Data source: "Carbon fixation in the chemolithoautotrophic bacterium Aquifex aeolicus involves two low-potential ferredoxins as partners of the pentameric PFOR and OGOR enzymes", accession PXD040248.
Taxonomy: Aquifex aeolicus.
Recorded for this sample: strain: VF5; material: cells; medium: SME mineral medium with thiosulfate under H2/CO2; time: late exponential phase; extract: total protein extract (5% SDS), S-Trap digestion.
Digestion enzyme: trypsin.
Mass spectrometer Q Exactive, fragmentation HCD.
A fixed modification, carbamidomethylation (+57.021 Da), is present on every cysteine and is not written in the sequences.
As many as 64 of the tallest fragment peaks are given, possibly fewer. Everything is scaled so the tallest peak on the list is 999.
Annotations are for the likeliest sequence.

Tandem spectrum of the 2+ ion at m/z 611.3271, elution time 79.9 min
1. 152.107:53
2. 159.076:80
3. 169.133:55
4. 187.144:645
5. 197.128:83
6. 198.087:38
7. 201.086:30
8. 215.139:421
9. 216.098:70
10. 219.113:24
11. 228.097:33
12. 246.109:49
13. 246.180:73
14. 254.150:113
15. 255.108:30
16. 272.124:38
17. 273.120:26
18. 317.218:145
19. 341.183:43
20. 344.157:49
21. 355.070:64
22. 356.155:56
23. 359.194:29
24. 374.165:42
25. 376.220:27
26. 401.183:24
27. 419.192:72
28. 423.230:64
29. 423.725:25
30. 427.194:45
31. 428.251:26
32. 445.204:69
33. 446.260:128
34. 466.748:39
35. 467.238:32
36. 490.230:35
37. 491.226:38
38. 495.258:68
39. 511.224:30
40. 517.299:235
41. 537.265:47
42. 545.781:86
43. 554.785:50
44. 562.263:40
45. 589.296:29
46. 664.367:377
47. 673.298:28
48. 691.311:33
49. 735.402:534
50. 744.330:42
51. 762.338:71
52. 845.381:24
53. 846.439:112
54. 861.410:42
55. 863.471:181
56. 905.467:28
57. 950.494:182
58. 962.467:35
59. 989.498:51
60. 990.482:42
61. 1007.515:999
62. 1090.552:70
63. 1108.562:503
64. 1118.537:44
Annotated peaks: y2 246.180; y3 317.218; y4 446.260; y5 517.299; y6 664.367; y7 735.402; y9 950.494; y10 1007.515; y11 1108.562; y11++ 554.785; b2 215.139; b4 359.194; y4-H2O 428.251; y8-NH3 846.439; y8-H2O++ 423.230; y8-NH3++ 423.725; y9-H2O++ 466.748; y9-NH3++ 467.238; y10-H2O 989.498; y10-NH3 990.482; y10-H2O++ 495.258; y11-H2O 1090.552; y11-H2O++ 545.781; b2-H2O 197.128; b3-H2O 254.150; b4-H2O 341.183; a2 187.144; internal TG 159.076; internal SQ-H2O 198.087; internal AE 201.086; internal SQ 216.098; internal AF 219.113; internal TGS-H2O 228.097; internal TGS 246.109; internal GSQ-H2O 255.108; internal AEA 272.124; internal GSQ 273.120; internal GSQA 344.157; internal TGSQ 374.165; internal AFAE 419.192
Peptide: ITGSQAFAEAVK, near certain
Calculated mass: 1220.6401 Da | Mass error: -0.4 ppm | Cleavages seen: 10 of 11 | Source protein: Ferredoxin oxidoreductase alpha subunit (forA2, O67229) | Precursor neutral mass: 1220.640 Da | Termini: one end was not made by the enzyme | Order not shown by the fragments: V11-K12